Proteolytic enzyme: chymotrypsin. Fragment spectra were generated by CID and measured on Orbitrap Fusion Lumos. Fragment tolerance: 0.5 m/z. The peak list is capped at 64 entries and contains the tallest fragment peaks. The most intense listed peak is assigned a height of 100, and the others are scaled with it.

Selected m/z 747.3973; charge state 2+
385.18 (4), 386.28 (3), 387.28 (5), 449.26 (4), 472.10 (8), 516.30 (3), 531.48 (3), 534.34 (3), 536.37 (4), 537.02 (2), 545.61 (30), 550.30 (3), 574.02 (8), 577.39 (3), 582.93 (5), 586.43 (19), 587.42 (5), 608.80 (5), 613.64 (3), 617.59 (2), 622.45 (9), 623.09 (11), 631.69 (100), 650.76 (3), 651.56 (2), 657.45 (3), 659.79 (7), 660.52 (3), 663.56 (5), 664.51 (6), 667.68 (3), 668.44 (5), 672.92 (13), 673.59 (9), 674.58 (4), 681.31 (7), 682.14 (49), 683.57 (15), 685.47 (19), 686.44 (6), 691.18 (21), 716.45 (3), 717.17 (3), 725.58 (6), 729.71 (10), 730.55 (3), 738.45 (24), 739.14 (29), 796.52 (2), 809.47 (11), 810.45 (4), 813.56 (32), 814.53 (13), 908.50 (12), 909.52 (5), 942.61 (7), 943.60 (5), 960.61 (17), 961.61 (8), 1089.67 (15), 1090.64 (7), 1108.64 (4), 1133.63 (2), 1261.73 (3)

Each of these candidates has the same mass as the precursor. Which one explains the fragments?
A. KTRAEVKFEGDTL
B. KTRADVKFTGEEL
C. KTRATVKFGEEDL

A fits best. b and y ions matched in the spectrum: 17 for A, 5 for B and 5 for C.

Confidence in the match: secure, 99%
Explained peaks:
mz,ion
386.28,b3
387.28,y4-18
516.30,y5-18
534.34,y5
545.61,b9(2+)
586.43,b5
587.42,b5 isotope
631.69,b11(2+)
657.45,a6
668.44,b6-17
681.31,y6
682.14,b12(2+)
683.57,y12(2+)
685.47,b6
686.44,b6 isotope
738.45,parent-18(2+)
796.52,b7-17
809.47,y7
810.45,y7 isotope
813.56,b7
814.53,b7 isotope
908.50,y8
909.52,y8 isotope
942.61,b8-18
960.61,b8
961.61,b8 isotope
1089.67,b9
1108.64,y10
1261.73,b11